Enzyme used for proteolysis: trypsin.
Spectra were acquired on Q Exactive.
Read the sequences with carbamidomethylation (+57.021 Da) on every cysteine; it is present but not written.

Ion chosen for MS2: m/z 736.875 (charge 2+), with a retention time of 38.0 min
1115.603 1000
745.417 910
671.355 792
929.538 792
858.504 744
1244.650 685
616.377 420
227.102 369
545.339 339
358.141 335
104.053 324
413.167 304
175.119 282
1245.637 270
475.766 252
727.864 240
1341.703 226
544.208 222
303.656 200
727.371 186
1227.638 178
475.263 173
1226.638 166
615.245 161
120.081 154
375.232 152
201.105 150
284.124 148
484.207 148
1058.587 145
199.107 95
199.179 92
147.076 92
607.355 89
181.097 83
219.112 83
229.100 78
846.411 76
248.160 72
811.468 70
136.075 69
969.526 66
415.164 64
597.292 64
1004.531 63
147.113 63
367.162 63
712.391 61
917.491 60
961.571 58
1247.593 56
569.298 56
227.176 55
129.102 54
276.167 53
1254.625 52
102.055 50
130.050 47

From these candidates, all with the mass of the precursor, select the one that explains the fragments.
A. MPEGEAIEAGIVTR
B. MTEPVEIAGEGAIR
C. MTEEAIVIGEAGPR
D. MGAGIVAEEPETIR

Option A: MPEGEAIEAGIVTR. Matching b and y ions: 18 for A, 3 for B, 3 for C and 3 for D.

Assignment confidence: 0.99
Annotation: 102.055 is imm E, 104.053 is imm M, 175.119 is y1, 199.107 is PE-CO internal, 201.105 is a2, 227.102 is PE internal, 229.100 is b2, 276.167 is y2, 284.124 is PEG internal, 358.141 is b3, 375.232 is y3, 413.167 is PEGE internal, 415.164 is b4, 484.207 is PEGEA internal, 544.208 is b5, 545.339 is y5, 615.245 is b6, 616.377 is y6, 671.355 is y13²⁺, 727.864 is precursor-H2O²⁺, 745.417 is y7, 858.504 is y8, 929.538 is y9, 1058.587 is y10, 1115.603 is y11, 1226.638 is y12-H2O, 1227.638 is y12-NH3, 1244.650 is y12, 1341.703 is y13